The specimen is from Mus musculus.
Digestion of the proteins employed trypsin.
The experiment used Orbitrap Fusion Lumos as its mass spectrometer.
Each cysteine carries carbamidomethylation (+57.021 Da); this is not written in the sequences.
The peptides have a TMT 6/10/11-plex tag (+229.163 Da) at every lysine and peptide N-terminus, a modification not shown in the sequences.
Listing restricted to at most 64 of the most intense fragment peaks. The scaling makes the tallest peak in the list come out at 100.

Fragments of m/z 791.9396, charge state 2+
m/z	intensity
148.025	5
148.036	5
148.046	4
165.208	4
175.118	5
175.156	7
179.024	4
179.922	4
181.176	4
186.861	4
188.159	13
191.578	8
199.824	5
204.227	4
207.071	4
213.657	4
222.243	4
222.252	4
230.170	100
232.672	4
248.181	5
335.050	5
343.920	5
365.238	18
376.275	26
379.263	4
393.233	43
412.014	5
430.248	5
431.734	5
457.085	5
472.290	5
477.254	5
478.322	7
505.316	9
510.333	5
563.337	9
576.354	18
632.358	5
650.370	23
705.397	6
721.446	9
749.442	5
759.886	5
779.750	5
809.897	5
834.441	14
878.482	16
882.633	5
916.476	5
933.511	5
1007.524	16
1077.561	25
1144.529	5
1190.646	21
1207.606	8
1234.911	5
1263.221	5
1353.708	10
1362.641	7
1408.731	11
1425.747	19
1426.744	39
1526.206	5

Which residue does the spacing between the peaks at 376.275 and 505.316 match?
Measured gap 129.041 versus residue mass 129.043: a match to glutamate (E).

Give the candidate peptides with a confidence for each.
YIGSVEEAEK - 0.99

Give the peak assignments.
376.275 [y1], 505.316 [y2], 576.354 [y3], 705.397 [y4], 834.441 [y5], 933.511 [y6], 1077.561 [y8], 1190.646 [y9], 393.233 [b1], 563.337 [b3], 650.370 [b4], 749.442 [b5], 878.482 [b6], 1007.524 [b7], 1207.606 [b9], 916.476 [y6-NH3], 632.358 [b4-H2O], 365.238 [a1], 478.322 [a2], 721.446 [a5], 230.170 [tag ion]